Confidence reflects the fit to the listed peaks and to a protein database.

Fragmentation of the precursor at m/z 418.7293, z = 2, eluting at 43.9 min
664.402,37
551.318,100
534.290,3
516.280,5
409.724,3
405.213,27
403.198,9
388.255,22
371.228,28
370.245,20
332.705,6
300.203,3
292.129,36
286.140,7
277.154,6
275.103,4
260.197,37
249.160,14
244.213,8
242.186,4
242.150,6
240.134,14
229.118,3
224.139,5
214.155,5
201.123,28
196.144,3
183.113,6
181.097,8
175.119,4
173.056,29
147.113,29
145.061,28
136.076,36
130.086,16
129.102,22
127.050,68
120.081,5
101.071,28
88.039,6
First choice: GDLYQLK
How sure: 99%
Mods: none
Chemical formula: C38H61N9O12
Calculated mass: 835.4440 Da
Explained intensity: 81%
Bonds covered: 5 of 6
Protein match: 60S acidic ribosomal protein P0 (EHI_090400, B1N2Z3)
Location: 100-106
Peak identities:
| m/z | ion |
|---|---|
| 88.039 | imm. D |
| 101.071 | imm. Q |
| 129.102 | y1-H2O |
| 130.086 | y1-NH3 |
| 136.076 | imm. Y |
| 145.061 | a2 |
| 147.113 | y1 |
| 173.056 | b2 |
| 201.123 | internal DL-CO |
| 214.155 | internal QL-CO |
| 229.118 | internal DL |
| 242.150 | internal QL |
| 242.186 | y2-H2O |
| 249.160 | internal LY-CO |
| 260.197 | y2 |
| 277.154 | internal LY |
| 286.140 | b3 |
| 292.129 | internal YQ |
| 332.705 | y5 2+ |
| 370.245 | y3-H2O |
| 371.228 | y3-NH3 |
| 388.255 | y3 |
| 405.213 | internal LYQ |
| 409.724 | p-H2O 2+ |
| 534.290 | y4-NH3 |
| 551.318 | y4 |
| 664.402 | y5 |

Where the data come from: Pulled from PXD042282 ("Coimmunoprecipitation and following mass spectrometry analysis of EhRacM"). The sample was sourced from Entamoeba histolytica HM-1:IMSS. Sample details: strain: HM-1:IMSS; material: trophozoites; genotype: HA-EhRacM overexpression; treatment: DSP crosslinking; medium: BIS medium; extract: anti-HA co-immunoprecipitation eluate. Protein digestion was performed with trypsin. Acquisition was done on Orbitrap Fusion Lumos.